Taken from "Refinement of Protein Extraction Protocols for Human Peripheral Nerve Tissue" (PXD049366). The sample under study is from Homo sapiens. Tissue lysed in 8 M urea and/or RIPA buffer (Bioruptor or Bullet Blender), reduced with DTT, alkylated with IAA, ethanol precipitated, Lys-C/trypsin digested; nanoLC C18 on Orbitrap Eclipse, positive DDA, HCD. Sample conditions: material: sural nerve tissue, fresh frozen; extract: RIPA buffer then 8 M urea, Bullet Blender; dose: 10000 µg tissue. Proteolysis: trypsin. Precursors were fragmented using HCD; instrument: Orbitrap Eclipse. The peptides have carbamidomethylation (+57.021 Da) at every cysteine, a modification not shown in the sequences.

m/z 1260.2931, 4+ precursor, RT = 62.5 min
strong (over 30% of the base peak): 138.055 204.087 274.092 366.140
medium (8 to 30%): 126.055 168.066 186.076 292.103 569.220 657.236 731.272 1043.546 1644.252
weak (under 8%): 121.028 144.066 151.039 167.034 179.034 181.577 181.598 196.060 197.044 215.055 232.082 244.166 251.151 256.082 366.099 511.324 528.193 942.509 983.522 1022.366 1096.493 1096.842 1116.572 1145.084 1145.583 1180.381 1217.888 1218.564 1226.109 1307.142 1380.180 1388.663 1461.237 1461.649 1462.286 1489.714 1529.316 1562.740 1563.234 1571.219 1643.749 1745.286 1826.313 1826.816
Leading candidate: no confident match